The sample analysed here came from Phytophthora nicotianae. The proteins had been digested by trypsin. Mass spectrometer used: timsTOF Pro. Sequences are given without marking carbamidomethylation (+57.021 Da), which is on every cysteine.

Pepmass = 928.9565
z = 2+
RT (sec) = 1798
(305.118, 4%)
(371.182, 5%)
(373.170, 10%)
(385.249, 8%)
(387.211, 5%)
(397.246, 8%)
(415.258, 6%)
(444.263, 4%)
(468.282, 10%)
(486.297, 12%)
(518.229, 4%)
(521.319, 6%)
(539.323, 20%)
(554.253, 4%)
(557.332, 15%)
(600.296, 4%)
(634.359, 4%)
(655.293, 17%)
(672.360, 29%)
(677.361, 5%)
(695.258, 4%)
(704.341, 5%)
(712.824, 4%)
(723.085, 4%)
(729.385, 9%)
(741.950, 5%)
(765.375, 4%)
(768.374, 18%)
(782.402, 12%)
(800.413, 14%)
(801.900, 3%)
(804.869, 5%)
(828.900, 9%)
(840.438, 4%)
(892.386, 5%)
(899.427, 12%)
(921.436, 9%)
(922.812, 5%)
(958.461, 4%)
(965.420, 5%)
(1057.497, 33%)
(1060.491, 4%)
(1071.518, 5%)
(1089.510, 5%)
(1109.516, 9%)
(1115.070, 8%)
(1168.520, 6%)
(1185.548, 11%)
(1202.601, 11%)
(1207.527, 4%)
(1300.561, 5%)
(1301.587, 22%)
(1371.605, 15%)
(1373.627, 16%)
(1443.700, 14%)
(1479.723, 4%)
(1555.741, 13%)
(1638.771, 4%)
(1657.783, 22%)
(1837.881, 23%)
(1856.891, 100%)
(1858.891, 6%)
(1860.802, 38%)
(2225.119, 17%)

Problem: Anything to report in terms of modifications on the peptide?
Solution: None.

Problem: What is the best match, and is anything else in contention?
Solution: TVTLAADGAGTMLTYEDK
Match confidence: 99%

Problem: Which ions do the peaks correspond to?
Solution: y4 at 554.25, y5 at 655.29, y6 at 768.37, y7 at 899.43, y9 at 1057.50, y11 at 1185.55, y12 at 1300.56, y13 at 1371.61, y15 at 1555.74, y16++ at 828.90, b4 at 415.26, b5 at 486.30, b6 at 557.33, b7 at 672.36, b8 at 729.39, b9 at 800.41, b12 at 1089.51, b13 at 1202.60, y3-H2O at 373.17, y11-NH3 at 1168.52, y14-H2O++ at 712.82, y16-H2O at 1638.77, b4-H2O at 397.25, b5-H2O at 468.28, b6-H2O at 539.32, b9-H2O at 782.40, b12-H2O at 1071.52, int(VTLA) at 385.25

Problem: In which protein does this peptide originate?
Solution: Uncharacterized protein (AM587_10004340, A0A0W8CW84), residues 2890 to 2907 (not unique: other genes encoding it, 4).

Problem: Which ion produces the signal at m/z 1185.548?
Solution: Ion y11 is the peak at m/z 1185.548: the last 11 residues (GAGTMLTYEDK), charge 1+.

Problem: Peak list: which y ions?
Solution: y4, y5, y6, y7, y9, y11, y12, y13, y15 and y16.